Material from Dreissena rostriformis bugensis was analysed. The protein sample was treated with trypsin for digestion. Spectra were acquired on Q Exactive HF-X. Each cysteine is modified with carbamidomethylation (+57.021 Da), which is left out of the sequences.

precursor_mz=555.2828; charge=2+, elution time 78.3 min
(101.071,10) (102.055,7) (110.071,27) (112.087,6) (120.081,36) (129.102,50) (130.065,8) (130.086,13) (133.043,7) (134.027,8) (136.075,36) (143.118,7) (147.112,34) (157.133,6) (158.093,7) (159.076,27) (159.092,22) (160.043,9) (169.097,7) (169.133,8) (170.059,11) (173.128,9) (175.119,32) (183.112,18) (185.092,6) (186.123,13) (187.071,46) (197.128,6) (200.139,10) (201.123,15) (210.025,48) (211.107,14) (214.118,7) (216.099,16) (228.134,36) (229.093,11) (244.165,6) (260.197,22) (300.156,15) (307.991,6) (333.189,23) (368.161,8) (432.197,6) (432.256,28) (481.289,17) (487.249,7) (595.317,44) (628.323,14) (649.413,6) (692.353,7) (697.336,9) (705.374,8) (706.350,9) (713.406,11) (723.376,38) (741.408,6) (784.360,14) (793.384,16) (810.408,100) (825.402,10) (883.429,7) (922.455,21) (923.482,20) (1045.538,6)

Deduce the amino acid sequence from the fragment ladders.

The precursor appears at m/z 555.2828 with charge 2+; its neutral mass is 1108.551 Da.

With water plus a proton (19.018) as the starting point, the y ladder from the C-terminus reads:
y1 175.119: +156.101 = R
y3 333.189: +158.070 = a gap, perhaps A + S, or G + T
y4 432.256: +99.067 = V
y5 595.317: +163.061 = Y
y6 723.376: +128.059 = Q
y7 810.408: +87.032 = S
From the last y ion to the intact peptide (MH+): 299.15 = a gap, perhaps L/I + W

From a start of one proton (1.007), the b ions read from the N-terminal end:
b? 187.071: +186.064 = a gap, perhaps W, or A + D, or E + G
b? 300.156: +113.085 = L/I

These steps get as far as {186.064}LSQYV{158.070}R, leaving the gaps open. L stands for leucine or isoleucine, which have the same mass.

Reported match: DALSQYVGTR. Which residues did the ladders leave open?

DA weighs 186.064, for the gap of 186.064.
GT weighs 158.069, for the gap of 158.070.
The peptide's calculated mass is 1108.551 Da.

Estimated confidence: 0.99
Fragment ions: 101.071 is imm(Q); 112.087 is imm(R-NH3); 136.075 is imm(Y); 158.093 is y1-NH3; 159.076 is a2; 173.128 is internal-LS-CO; 175.119 is y1; 183.112 is internal-LS-H2O; 187.071 is b2; 201.123 is internal-LS; 216.099 is internal-SQ; 300.156 is b3; 333.189 is y3; 432.256 is y4; 595.317 is y5; 706.350 is y6-NH3; 723.376 is y6; 793.384 is y7-NH3; 810.408 is y7